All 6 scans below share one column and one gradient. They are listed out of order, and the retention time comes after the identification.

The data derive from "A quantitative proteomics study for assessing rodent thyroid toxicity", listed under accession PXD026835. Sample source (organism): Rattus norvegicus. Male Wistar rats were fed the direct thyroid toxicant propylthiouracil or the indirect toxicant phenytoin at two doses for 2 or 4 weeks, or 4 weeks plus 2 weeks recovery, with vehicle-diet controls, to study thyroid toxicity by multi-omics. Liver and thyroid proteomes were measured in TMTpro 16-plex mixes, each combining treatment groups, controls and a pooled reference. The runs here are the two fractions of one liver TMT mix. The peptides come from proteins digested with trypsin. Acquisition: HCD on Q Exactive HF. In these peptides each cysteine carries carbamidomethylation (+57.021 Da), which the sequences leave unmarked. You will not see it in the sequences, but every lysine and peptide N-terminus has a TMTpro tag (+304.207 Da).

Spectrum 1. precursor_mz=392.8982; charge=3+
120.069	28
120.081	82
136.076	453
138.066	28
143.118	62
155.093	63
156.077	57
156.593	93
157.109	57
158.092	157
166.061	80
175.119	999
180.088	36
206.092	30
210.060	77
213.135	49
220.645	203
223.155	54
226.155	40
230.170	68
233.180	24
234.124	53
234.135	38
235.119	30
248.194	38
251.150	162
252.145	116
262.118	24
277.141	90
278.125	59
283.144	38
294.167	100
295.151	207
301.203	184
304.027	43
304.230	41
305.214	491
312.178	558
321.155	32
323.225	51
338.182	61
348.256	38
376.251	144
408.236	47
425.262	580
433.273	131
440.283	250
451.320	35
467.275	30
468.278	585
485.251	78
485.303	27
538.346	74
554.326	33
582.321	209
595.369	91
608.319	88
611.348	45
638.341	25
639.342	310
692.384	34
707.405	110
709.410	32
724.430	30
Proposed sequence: YNGLIHR (prob. 99%)
Fragment assignments: y1 = 175.119, b1 = 468.278, y3 = 425.262, y2 = 312.178, tag ion = 305.214, Imm-Y = 136.076, b3 = 639.342, a1 = 440.283, b2 = 582.321, y2-NH3 = 295.151, int(IH) = 251.150, y1-NH3 = 158.092, y2-H2O = 294.167, y2 2+ = 156.593, y5 = 595.369, y4 = 538.346, y1-H2O = 157.109, int(IH-CO) = 223.155, y3 2+ = 213.135, y3-NH3 = 408.236, a3 = 611.348, y6-NH3 = 692.384, a2 = 554.326, y6 = 709.410
tR = 40.9 min

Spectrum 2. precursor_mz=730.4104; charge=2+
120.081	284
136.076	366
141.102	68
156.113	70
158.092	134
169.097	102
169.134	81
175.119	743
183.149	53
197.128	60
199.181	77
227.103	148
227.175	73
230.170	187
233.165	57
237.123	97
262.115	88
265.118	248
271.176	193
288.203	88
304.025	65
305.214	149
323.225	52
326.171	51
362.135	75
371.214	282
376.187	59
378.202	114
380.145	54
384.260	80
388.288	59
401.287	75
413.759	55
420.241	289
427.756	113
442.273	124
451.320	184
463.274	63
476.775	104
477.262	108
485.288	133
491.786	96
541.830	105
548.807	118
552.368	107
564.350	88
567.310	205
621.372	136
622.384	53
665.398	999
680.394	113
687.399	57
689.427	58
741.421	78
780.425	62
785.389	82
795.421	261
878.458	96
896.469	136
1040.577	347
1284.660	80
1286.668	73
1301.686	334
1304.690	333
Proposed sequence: DFIDTYLLR (prob. 99%)
Fragment assignments: y5 = 665.398, y1 = 175.119, Imm-Y = 136.076, y8 = 1040.577, b1 = 420.241, Imm-F = 120.081, b4 = 795.421, int(TY) = 265.118, b2 = 567.310, y2-NH3 = 271.176, tag ion = 305.214, b5 = 896.469, y1-NH3 = 158.092, int(TYL) = 378.202, b3 = 680.394, int(TY-CO) = 237.123, b5-H2O = 878.458, y2 = 288.203, y4 = 564.350, y3-NH3 = 384.260, int(LL-CO) = 199.181, int(DTY-H2O) = 362.135, y3 = 401.287, int(LL) = 227.175, y6 = 780.425, int(FID) = 376.187, int(DTY) = 380.145
tR = 100.5 min

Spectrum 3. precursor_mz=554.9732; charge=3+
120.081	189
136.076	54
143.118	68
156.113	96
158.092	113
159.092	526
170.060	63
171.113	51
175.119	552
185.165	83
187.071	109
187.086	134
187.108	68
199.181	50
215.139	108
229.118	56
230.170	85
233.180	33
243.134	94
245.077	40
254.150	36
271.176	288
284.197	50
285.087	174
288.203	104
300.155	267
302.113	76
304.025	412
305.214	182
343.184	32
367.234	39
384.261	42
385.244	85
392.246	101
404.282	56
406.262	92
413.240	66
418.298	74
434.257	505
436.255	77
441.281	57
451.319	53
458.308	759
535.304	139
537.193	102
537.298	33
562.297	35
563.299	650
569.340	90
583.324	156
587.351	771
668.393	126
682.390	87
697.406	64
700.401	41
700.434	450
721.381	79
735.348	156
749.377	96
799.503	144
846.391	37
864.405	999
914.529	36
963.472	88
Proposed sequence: EEWDVIEGLIR (prob. 99%)
Fragment assignments: b4 = 864.405, y5 = 587.351, y4 = 458.308, b2 = 563.299, y1 = 175.119, Imm-W = 159.092, b1 = 434.257, y6 = 700.434, y2-NH3 = 271.176, int(IEG) = 300.155, tag ion = 305.214, y7 = 799.503, a2 = 535.304, y1-NH3 = 158.092, int(EG) = 187.071, int(IE-CO) = 215.139, y2 = 288.203, b3 = 749.377, int(IE) = 243.134, a1 = 406.262, y5-H2O = 569.340, b5 = 963.472, a3 = 721.381, int(WD) = 302.113, int(GL-CO) = 143.118, int(IEGL) = 413.240, y4-NH3 = 441.281, int(GL) = 171.113, int(GLI) = 284.197, y3-NH3 = 384.261, b4-H2O = 846.391, y8 = 914.529
tR = 109.0 min

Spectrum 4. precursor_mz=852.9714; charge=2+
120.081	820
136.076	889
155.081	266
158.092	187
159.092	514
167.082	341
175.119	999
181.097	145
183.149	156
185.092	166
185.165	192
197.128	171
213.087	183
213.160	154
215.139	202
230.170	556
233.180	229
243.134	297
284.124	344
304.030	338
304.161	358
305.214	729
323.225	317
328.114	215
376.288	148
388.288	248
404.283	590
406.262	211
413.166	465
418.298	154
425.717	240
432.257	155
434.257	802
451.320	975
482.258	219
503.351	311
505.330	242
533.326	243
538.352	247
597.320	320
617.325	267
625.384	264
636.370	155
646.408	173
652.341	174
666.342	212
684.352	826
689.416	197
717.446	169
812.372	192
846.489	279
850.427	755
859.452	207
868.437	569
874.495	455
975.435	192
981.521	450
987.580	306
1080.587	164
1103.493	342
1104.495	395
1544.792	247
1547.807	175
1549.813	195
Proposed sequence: EVLAELEALEER (prob. 99%)
Fragment assignments: y1 = 175.119, b1 = 434.257, tag ion = 305.214, y2 = 304.161, b5 = 846.489, y5 = 617.325, b2 = 533.326, a2 = 505.330, a1 = 406.262, y7 = 859.452, y1-NH3 = 158.092, b3 = 646.408, b4 = 717.446
tR = 106.4 min

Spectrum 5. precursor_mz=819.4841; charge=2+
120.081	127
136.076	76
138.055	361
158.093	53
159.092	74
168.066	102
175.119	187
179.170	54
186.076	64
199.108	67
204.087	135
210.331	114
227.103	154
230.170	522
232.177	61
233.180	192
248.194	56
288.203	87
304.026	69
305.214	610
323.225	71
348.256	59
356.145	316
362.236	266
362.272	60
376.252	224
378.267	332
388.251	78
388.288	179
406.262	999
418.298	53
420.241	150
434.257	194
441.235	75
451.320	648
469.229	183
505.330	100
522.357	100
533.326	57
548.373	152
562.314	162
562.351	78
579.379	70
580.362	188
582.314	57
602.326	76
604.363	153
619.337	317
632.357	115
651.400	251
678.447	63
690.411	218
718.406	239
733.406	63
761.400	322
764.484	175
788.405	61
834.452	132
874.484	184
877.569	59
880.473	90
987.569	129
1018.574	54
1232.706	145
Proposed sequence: TPEEILAEK (prob. 99%)
Fragment assignments: b1 = 406.262, y1 = 451.320, tag ion = 305.214, a1 = 378.267, b4 = 761.400, int(PEE) = 356.145, y3 = 651.400, y2 = 580.362, b5 = 874.484, int(PEEI) = 469.229, y4 = 764.484, a3 = 604.363, y8 = 1232.706, b6 = 987.569, b3 = 632.357, y2-H2O = 562.351, a4 = 733.406, y5 = 877.569, int(PEEIL) = 582.314
tR = 75.1 min

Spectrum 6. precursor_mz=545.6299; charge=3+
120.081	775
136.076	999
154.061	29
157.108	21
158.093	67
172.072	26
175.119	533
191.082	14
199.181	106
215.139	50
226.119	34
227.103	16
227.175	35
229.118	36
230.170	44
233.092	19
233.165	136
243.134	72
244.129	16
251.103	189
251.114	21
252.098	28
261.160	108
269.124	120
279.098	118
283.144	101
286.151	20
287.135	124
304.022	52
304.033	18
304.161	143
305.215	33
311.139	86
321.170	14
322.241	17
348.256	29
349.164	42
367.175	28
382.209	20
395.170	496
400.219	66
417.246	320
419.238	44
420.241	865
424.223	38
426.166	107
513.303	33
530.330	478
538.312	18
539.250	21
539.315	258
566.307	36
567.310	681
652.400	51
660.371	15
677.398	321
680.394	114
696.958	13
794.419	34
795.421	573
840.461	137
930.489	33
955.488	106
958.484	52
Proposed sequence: DFIDYFLIER (prob. 99%)
Fragment assignments: Imm-Y = 136.076, b1 = 420.241, Imm-F = 120.081, b2 = 567.310, b4 = 795.421, y1 = 175.119, y4 = 530.330, y5 = 677.398, y3 = 417.246, a2 = 539.315, int(DY-CO) = 251.103, y2 = 304.161, y6 = 840.461, int(FI-CO) = 233.165, y2-NH3 = 287.135, int(DY) = 279.098, b3 = 680.394, int(FI) = 261.160, int(DYF) = 426.166, y7 = 955.488, int(LI-CO) = 199.181, int(YF-CO) = 283.144, int(YF) = 311.139, int(IE) = 243.134, y1-NH3 = 158.093, y3-NH3 = 400.219, b5 = 958.484, a3 = 652.400, int(IE-CO) = 215.139, int(YFL) = 424.223, int(ID) = 229.118, int(LI) = 227.175, a5 = 930.489, tag ion = 305.215, y4-NH3 = 513.303, int(FIDY) = 539.250, y1-H2O = 157.108, y2-H2O = 286.151, y5-NH3 = 660.371
tR = 113.0 min